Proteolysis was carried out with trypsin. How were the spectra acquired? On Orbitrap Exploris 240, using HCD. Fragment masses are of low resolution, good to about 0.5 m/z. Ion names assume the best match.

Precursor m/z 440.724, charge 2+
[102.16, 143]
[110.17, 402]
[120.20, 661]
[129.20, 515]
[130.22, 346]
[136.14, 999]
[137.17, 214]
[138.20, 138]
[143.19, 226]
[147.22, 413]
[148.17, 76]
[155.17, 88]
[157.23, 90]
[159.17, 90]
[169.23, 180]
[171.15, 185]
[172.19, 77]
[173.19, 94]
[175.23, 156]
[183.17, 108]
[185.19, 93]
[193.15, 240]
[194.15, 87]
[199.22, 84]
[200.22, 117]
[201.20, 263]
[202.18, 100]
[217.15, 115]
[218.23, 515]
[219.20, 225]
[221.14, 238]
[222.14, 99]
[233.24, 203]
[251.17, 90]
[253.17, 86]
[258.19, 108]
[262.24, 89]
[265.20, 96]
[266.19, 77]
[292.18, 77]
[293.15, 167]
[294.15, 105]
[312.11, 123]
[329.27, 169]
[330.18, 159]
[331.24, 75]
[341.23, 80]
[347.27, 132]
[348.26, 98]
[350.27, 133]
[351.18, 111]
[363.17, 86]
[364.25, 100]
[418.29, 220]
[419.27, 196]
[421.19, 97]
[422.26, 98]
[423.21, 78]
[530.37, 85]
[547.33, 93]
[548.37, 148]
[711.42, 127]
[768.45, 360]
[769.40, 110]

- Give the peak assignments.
  immonium Y = 136.14; y1-H2O+ = 129.20; y2+ = 218.23; y1+ = 147.22; a2+ = 143.19; y4+ = 418.29; b2+ = 171.15; y3-H2O+ = 329.27; y3+ = 347.27; y2-H2O+ = 200.22; y5+ = 547.33

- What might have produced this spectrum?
  - LGYEAEAK (secure)

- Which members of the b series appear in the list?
  b2.

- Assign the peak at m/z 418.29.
  m/z 418.29 is due to y4+, that is, the last 4 residues (AEAK), charge 1+.

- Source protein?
  Trifunctional enzyme subunit alpha, mitochondrial (410325, A0A7M7R7K7), residues 320 to 327.